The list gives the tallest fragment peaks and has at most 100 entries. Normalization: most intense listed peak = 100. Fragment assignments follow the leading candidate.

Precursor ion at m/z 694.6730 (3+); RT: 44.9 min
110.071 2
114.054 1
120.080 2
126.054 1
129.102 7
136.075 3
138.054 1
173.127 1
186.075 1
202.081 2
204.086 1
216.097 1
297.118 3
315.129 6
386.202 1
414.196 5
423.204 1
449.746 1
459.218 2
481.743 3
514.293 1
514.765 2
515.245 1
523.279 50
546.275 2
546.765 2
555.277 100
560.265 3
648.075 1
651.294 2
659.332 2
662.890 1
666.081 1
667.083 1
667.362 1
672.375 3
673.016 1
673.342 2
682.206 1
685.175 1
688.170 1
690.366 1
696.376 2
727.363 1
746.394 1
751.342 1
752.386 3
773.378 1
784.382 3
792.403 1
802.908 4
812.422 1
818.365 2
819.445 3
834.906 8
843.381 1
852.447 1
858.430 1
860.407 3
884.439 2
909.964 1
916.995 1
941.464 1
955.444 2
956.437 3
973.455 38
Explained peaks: 555.277 y9^2+, 727.363 y12^2+, 784.382 y13^2+, 834.906 y14^2+, 884.439 y15^2+, 941.464 y16^2+, 114.054 b1, 315.129 b3, 414.196 b4, 515.245 b5, 858.430 b8, 973.455 b9, 523.279 y9-64^2+, 546.275 y9-18^2+, 546.765 y9-17^2+, 752.386 y13-64^2+, 802.908 y14-64^2+, 852.447 y15-64^2+, 297.118 b3-18, 955.444 b9-18, 956.437 b9-17, 386.202 a4, 673.342 precursor-64^3+, 202.081 internal SN, 216.097 internal TN, 459.218 internal NKTD, 120.080 F immonium
Hits:
* [Acetyl]-ASNVTNKTDPRSM[Oxidation]NSRVF: high
PTMs: acetylation on the N-terminus and oxidation on M13
Formula: C85H140N28O31S
Theoretical neutral mass: 2080.9960 Da
Bond coverage: 8 of 17
Protein match: Heterogeneous nuclear ribonucleoproteins C1/C2 (HNRNPC, P07910)
Residues the ladder does not order: K7-T8, P10-F18

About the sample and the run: The sample under study is from Homo sapiens. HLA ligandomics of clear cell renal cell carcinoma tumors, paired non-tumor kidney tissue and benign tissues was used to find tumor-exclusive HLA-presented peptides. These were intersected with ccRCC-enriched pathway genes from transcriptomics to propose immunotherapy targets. HLA class I (W6/32) and class II (Tü39, L243) peptide complexes immunoaffinity purified from tissue; peptides analysed by reversed-phase nanoLC-MS/MS on LTQ Orbitrap, five technical replicates per sample; Proteome Discoverer search, unspecific cleavage, 5% FDR. The sample: material: tumor tissue; clinical group: clear cell renal cell carcinoma; extract: HLA class II peptides (Tü39 and L243 immunoprecipitation). Protease: none. Precursors were fragmented using HCD; instrument: LTQ Orbitrap.